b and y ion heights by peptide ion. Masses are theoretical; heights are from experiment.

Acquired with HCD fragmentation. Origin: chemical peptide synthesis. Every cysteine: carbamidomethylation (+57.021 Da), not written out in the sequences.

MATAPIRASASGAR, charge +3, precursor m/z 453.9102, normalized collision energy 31
(175.1190 : 11)(y1) (203.0849 : 12)(b2) (303.1775 : 1)(y3) (304.1326 : 4)(b3) (388.2121 : 1)(y8 2+)
(390.2096 : 2)(y4) (444.7541 : 3)(y9 2+) (461.2467 : 2)(y5) (485.7606 : 2)(b10 2+) (493.2805 : 62)(y10 2+)
(528.7991 : 26)(y11 2+) (548.2787 : 2)(y6) (579.3229 : 100)(y12 2+) (614.8415 : 66)(y13 2+) (619.3158 : 4)(y7)
(812.4447 : 1)(b8)

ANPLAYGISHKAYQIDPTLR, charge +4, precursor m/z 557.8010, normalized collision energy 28
(175.1190 : 5)(y1) (186.0873 : 35)(b2) (243.6554 : 19)(y4 2+) (283.1401 : 2)(b3) (288.2030 : 1)(y2)
(301.1689 : 3)(y5 2+) (389.2507 : 4)(y3) (447.9140 : 1)(y11 3+) (467.2613 : 1)(b5) (476.9247 : 1)(y12 3+)
(486.3035 : 96)(y4) (503.2718 : 1)(y8 2+) (533.6265 : 3)(y14 3+) (587.9810 : 8)(y15 3+) (601.3304 : 32)(y5)
(602.8379 : 6)(y10 2+) (611.6600 : 18)(y16 3+) (612.3302 : 9)(b12 2+) (649.3547 : 9)(y17 3+) (671.3673 : 8)(y11 2+)
(681.7056 : 100)(y18 3+) (714.4145 : 14)(y6) (714.8834 : 18)(y12 2+) (771.4254 : 5)(y13 2+) (799.9361 : 26)(y14 2+)
(800.4301 : 22)(b8) (842.4730 : 4)(y7) (881.4678 : 21)(y15 2+) (916.9863 : 39)(y16 2+) (973.5283 : 8)(y17 2+)
(1005.5364 : 5)(y8) (1076.5735 : 7)(y9) (1204.6685 : 2)(y10)

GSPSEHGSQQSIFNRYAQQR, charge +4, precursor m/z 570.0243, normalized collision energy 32
(145.0608 : 22)(b2) (175.1190 : 10)(y1) (303.1775 : 2)(y2) (411.2225 : 1)(y6 2+) (434.1832 : 2)(b9 2+)
(468.2439 : 14)(y7 2+) (502.2732 : 2)(y4) (541.7781 : 45)(y8 2+) (595.2471 : 5)(b6) (598.3202 : 30)(y9 2+)
(607.3030 : 20)(y15 3+) (641.8362 : 74)(y10 2+) (650.3173 : 8)(y16 3+) (665.3365 : 6)(y5) (679.3279 : 35)(y17 3+)
(705.8655 : 37)(y11 2+) (711.6789 : 100)(y18 3+) (769.8948 : 11)(y12 2+) (813.4108 : 8)(y13 2+) (841.9215 : 41)(y14 2+)
(910.4510 : 14)(y15 2+) (974.9723 : 2)(y16 2+) (1018.4883 : 5)(y17 2+)

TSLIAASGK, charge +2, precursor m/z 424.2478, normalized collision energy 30
(147.1128 : 13)(y1) (189.0870 : 41)(b2) (204.1343 : 13)(y2) (291.1663 : 30)(y3) (302.1711 : 11)(b3)
(330.2080 : 4)(y7 2+) (362.2034 : 27)(y4) (433.2405 : 100)(y5) (546.3246 : 95)(y6) (659.4086 : 70)(y7)
(746.4407 : 22)(y8)

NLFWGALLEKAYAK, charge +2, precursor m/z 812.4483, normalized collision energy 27
(147.1128 : 10)(y1) (218.1499 : 14)(y2) (228.1343 : 55)(b2) (375.2027 : 92)(b3) (381.2133 : 9)(y3)
(452.2504 : 9)(y4) (468.2816 : 1)(y8 2+) (503.8002 : 1)(y9 2+) (532.3110 : 4)(y10 2+) (561.2820 : 15)(b4)
(580.3453 : 12)(y5) (618.3035 : 6)(b5) (622.3453 : 1)(b11 2+) (625.3506 : 31)(y11 2+) (689.3406 : 10)(b6)
(698.8848 : 100)(y12 2+) (703.8770 : 2)(b12 2+) (709.3879 : 17)(y6) (739.3956 : 1)(b13 2+) (755.4268 : 13)(y13 2+)
(802.4246 : 8)(b7) (822.4720 : 25)(y7) (915.5087 : 4)(b8) (935.5560 : 25)(y8) (1006.5931 : 16)(y9)
(1044.5513 : 3)(b9) (1063.6146 : 89)(y10) (1243.6833 : 7)(b11) (1249.6940 : 77)(y11) (1396.7623 : 28)(y12)
(1406.7467 : 6)(b12) (1477.7838 : 4)(b13)

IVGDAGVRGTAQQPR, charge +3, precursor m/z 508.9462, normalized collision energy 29
(175.1190 : 1)(y1) (213.1598 : 7)(b2) (270.1812 : 1)(b3) (272.1717 : 1)(y2) (385.2082 : 1)(b4)
(400.2303 : 1)(y3) (457.2518 : 1)(y8 2+) (499.2749 : 1)(b11 2+) (506.7859 : 1)(y9 2+) (528.2889 : 1)(y4)
(535.2967 : 2)(y10 2+) (570.8152 : 18)(y11 2+) (599.3260 : 1)(y5) (627.3335 : 1)(b13 2+) (628.3287 : 3)(y12 2+)
(656.8395 : 100)(y13 2+) (706.3737 : 30)(y14 2+) (757.3951 : 1)(y7)

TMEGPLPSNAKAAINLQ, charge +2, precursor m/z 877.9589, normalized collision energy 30
(147.0764 : 61)(y1) (233.0954 : 44)(b2) (260.1605 : 44)(y2) (362.1380 : 11)(b3) (374.2034 : 8)(y3)
(419.1595 : 7)(b4) (563.8144 : 12)(y11 2+) (599.3002 : 8)(b12 2+) (629.2963 : 12)(b6) (748.3823 : 11)(b15 2+)
(828.4938 : 11)(y8) (942.5367 : 10)(y9) (1126.6215 : 100)(y11) (1197.5933 : 11)(b12) (1268.6304 : 38)(b13)
(1336.7583 : 9)(y13) (1381.7144 : 14)(b14) (1393.7798 : 13)(y14) (1522.8224 : 7)(y15)